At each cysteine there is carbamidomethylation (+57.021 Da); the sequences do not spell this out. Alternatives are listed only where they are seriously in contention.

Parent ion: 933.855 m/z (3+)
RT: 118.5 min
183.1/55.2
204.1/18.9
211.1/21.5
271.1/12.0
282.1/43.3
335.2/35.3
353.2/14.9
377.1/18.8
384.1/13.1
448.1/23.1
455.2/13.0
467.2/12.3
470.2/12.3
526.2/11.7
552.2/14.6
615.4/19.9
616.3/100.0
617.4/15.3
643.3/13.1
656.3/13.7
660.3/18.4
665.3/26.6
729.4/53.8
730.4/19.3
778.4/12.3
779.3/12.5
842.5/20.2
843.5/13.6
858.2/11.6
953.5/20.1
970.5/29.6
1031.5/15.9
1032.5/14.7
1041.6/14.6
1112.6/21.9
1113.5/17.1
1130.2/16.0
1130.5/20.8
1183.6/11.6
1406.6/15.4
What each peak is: 204.1: y(2) +GK | 335.2: y(3) +M | 448.1: y(4) +L | 616.3: y(6) +PA | 729.4: y(7) +L | 842.5: y(8) +I | 970.5: y(9) +Q | 1041.6: y(10) +A | 1112.6: y(11) +A | 1183.6: y(12) +A | 660.3: b(6) | 1031.5: b(10) | 1130.5: b(11) +V | 1406.6: b(13) +YL | 953.5: y(9)-NH3 | 643.3: b(6)-NH3 | 617.4: y(6) isotope | 730.4: y(7) isotope | 843.5: y(8) isotope
Candidate: AVFDNISQGVVYLPIAAAQILPALMGK
How sure: secure
Modifications: none
Share of listed intensity explained: 55%
Bonds covered: 14 of 26
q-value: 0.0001
Order taken from the database: A1-I6, S7-V10, Y12-L13, P14-I15, P22-A23, G26-K27

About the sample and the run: Enzyme: trypsin. Fragmentation: HCD. Expect fragment mass errors of up to 0.5 m/z.